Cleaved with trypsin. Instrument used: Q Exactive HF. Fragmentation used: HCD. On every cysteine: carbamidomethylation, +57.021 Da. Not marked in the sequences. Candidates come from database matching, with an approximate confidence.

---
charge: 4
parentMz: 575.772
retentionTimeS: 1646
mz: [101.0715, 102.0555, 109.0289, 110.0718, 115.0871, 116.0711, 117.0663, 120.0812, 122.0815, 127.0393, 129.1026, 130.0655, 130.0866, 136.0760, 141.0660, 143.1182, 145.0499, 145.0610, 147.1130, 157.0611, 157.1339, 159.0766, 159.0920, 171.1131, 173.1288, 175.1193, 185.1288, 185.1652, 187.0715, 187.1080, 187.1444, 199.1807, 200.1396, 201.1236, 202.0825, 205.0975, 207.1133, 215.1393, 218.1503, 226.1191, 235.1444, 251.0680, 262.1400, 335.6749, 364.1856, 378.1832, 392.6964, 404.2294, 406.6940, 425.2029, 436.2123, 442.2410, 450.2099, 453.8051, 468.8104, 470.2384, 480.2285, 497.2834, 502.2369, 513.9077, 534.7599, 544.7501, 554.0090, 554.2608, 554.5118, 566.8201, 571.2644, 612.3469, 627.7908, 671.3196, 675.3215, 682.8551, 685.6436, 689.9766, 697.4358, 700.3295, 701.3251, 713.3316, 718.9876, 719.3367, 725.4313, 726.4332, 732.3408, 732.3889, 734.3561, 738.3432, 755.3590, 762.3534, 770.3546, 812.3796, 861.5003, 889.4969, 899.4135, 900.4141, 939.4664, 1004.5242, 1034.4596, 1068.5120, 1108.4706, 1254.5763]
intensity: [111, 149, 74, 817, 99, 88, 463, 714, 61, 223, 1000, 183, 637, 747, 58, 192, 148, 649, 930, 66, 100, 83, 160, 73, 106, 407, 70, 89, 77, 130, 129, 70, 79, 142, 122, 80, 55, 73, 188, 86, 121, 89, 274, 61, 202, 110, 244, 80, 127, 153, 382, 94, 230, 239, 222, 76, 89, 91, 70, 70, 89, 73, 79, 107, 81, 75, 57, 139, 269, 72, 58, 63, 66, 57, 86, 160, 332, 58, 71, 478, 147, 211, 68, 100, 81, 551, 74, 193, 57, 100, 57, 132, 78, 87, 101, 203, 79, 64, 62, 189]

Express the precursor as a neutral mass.
2299.059 Da, from (m/z − 1.00728) × 4.

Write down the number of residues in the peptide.
The peptide has 20 residues.

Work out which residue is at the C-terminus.
Lysine, K.

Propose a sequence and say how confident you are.
SGGSGRPYHFGQ[Deamidated]ESYREWAK
Confidence: high

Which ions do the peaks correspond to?
ion	m/z
y1	147.1130
y2	218.1503
y3	404.2294
y7	939.4664
y7(2+)	470.2384
y8	1068.5120
y8(2+)	534.7599
y10	1254.5763
y10(2+)	627.7908
y11(2+)	701.3251
y16(3+)	671.3196
y17(3+)	700.3295
y18(3+)	719.3367
y19(3+)	738.3432
y19(4+)	554.0090
b2	145.0610
b3	202.0825
b6	502.2369
b8	762.3534
b9	899.4135
b9(2+)	450.2099
y1-18	129.1026
y1-17	130.0866
y2-18	200.1396
y2-17	201.1236
a2	117.0663
a8	734.3561
parent-18(4+)	571.2644
int GQ[Deamidated]-28	159.0766
int GQ[Deamidated]	187.0715
int FG	205.0975
immonium E	102.0555
immonium H	110.0718
immonium F	120.0812
immonium Y	136.0760
immonium W	159.0920
y19(4+) isotope	554.2608
y19(4+) 2nd isotope	554.5118
b9 isotope	900.4141